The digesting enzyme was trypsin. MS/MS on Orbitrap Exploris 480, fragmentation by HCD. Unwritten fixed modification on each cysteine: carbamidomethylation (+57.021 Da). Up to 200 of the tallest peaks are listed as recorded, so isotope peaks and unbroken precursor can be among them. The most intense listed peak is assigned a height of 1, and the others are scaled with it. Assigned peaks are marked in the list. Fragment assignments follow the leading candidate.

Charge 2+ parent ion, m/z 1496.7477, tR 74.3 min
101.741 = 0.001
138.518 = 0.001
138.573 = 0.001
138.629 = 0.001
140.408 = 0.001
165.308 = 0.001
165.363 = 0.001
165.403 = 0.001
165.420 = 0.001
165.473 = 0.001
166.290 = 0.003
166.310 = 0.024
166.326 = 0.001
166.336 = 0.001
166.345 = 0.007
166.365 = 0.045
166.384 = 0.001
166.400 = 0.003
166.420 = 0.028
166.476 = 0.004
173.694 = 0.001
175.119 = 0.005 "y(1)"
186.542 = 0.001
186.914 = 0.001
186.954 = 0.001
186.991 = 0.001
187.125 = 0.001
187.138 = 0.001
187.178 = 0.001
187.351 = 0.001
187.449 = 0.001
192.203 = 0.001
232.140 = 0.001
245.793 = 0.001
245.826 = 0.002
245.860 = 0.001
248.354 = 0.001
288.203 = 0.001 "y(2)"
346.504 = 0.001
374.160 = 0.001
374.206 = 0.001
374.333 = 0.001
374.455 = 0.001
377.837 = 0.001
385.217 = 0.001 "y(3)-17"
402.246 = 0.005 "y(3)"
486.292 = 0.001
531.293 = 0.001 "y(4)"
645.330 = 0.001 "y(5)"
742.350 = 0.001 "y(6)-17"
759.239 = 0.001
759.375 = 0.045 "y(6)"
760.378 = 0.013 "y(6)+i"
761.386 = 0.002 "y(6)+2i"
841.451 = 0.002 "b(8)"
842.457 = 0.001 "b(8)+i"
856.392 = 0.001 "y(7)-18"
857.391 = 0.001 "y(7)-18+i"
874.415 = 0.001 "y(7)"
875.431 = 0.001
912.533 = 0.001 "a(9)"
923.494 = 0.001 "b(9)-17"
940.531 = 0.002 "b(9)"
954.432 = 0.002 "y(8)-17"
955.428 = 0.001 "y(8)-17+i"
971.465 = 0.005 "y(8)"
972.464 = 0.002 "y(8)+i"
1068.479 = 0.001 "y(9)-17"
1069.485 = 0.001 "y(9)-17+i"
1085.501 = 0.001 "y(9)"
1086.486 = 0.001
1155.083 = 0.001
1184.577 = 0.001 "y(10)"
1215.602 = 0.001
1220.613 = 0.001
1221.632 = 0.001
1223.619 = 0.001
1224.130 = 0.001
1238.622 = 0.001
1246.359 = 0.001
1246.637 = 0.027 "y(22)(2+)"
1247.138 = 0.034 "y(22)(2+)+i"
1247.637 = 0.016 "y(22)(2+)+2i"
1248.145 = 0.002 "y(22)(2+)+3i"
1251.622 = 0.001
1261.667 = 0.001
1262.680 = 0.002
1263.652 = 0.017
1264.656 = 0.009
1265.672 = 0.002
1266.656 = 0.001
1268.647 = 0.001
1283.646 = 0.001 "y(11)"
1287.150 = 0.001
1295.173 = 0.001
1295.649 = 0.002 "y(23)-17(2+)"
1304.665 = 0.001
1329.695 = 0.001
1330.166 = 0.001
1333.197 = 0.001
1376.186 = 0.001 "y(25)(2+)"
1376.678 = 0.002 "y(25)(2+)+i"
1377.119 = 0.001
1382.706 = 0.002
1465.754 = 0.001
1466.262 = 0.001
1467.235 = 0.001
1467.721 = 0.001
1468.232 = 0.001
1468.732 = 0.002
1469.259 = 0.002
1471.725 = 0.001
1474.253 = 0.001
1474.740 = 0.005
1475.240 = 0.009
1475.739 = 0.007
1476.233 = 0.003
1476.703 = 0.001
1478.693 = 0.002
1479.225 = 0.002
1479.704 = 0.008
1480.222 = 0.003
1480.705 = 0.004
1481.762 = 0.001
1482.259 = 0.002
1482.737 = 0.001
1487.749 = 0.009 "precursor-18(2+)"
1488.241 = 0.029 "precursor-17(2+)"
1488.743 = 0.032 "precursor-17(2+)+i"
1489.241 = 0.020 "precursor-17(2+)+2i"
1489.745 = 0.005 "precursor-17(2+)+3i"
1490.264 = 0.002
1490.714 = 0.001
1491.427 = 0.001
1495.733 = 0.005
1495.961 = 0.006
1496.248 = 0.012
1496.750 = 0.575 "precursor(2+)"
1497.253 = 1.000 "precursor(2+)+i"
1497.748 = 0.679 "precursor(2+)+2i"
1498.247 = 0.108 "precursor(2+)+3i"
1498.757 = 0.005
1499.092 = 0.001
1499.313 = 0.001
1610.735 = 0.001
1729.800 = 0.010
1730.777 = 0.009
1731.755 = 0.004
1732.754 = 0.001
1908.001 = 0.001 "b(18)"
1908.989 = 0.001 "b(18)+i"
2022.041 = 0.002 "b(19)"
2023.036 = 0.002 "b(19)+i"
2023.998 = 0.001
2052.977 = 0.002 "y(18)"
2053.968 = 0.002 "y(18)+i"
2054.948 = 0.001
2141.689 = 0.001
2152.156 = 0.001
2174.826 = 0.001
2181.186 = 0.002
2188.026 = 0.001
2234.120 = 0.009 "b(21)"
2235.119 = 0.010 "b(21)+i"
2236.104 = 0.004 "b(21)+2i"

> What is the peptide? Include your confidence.
LQSGDALRVPSGTTYYVVNPDNNENLR
Confidence in the match: very high, 99%
Also possible: none